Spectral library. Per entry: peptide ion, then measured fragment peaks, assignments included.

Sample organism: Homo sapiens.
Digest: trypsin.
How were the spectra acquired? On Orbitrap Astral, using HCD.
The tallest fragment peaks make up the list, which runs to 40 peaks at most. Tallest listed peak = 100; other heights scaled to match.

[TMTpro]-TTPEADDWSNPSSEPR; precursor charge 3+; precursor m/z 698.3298
120.080	16	?
153.065	18	?
159.092	79	immonium W
165.098	18	?
272.125	18	int. PSS
272.171	100	y2
298.181	22	?
302.142	16	?
336.672	22	y6^2
363.168	25	?
406.261	25	b1
420.760	20	?
472.254	39	?
480.206	21	?
488.244	59	y4
498.221	27	?
507.308	73	b2
525.786	32	?
528.194	17	int. PEADD
575.274	34	y5
587.791	23	?
630.256	18	?
649.399	22	?
672.328	51	y6
673.848	30	?
681.323	33	?
717.337	18	?
741.436	32	?
770.434	35	?
786.368	60	y7
804.439	21	b5
873.399	23	y8
1022.532	22	?
1033.501	16	?
1034.484	62	b7
1178.064	47	?
1194.582	18	?
1235.590	23	?
1421.682	32	?
1709.840	27	?
Confidence: 99%

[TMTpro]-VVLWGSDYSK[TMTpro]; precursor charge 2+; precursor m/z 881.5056
112.086	7	?
120.081	6	?
136.076	7	immonium Y
158.092	7	?
175.118	34	?
230.170	12	?
260.087	6	int. GSD
262.084	17	?
302.097	7	?
305.214	13	intact tag
318.123	25	?
323.225	7	?
376.287	19	a1
401.161	10	?
404.283	30	b1
418.155	7	?
419.169	19	?
428.140	7	?
433.276	9	?
436.197	8	?
446.151	12	?
451.319	8	y1
463.207	8	?
489.221	7	?
503.350	27	b2
507.233	100	?
529.186	10	?
547.199	9	?
616.432	11	b3
622.260	59	?
701.414	12	y3
708.031	9	?
737.289	7	?
774.516	6	?
790.331	10	?
846.303	7	?
848.386	7	?
863.332	20	?
864.316	14	?
960.499	10	y6
Confidence: 99%

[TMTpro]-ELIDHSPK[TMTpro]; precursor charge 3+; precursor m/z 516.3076
110.071	100	immonium H
175.119	11	?
225.098	9	int. HS
274.174	6	?
305.215	16	intact tag
321.207	9	?
323.223	27	?
349.869	6	?
377.730	6	y4-18^2
379.471	7	?
413.240	12	?
433.761	8	?
434.258	15	b1
442.759	10	?
451.319	21	y1
456.757	20	b5^2
468.269	10	?
473.286	7	?
477.272	6	?
486.780	8	?
490.336	6	?
498.532	8	?
503.786	8	?
539.289	7	?
547.348	22	b2
548.372	60	y2
549.382	8	?
569.848	6	?
571.982	5	?
591.931	7	?
617.391	6	y3-18
634.614	6	?
635.406	9	y3
646.997	8	?
660.426	17	b3
670.027	7	?
676.883	11	?
774.455	5	?
775.452	64	b4
800.946	6	?
Confidence: 99%

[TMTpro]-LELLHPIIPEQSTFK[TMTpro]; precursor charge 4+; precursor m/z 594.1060
110.071	58	immonium H
120.081	57	immonium F
183.148	9	int. PI-28
211.143	28	int. PI
227.102	25	int. PE
230.171	11	?
324.227	14	int. PII
355.161	9	int. PEQ
418.302	12	b1
450.319	12	?
451.319	100	y1
455.785	46	b5^2
475.318	12	?
504.312	26	b6^2
546.858	42	?
547.343	10	b2
560.854	78	b7^2
598.387	57	y2
603.397	16	?
617.397	85	b8^2
660.427	11	b3
665.829	14	?
674.043	9	?
695.545	13	?
699.434	9	y3
703.393	10	?
730.447	30	b10^2
753.442	10	?
773.509	66	b4
776.795	14	?
804.923	12	?
818.464	9	?
829.022	10	?
853.662	10	?
882.570	13	a5
910.569	30	b5
911.557	9	?
1001.558	10	?
1233.781	11	b8
1299.989	14	?
Confidence: 99%

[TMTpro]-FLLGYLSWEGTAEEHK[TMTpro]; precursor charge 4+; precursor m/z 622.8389
110.071	12	immonium H
119.048	8	?
120.081	14	immonium F
136.075	100	immonium Y
159.091	40	immonium W
170.059	8	?
193.097	12	?
201.123	10	int. LS
246.122	15	int. SW-28
274.118	17	int. SW
294.692	17	y2^2
305.213	13	intact tag
368.238	10	?
388.287	10	?
451.320	60	y1
452.282	45	b1
468.275	8	?
538.287	33	y7^2
549.827	9	?
565.365	65	b2
581.364	10	?
588.378	33	y2
593.801	24	y8-18^2
602.807	32	y8^2
678.448	34	b3
695.847	24	y9^2
717.423	16	y3
730.358	12	y10-18^2
735.470	90	b4
739.363	30	y10^2
754.915	9	?
757.414	11	?
766.406	8	?
787.026	11	?
846.463	9	y4
870.538	14	a5
887.121	10	?
898.536	43	b5
904.494	10	?
942.046	19	?
Confidence: 99%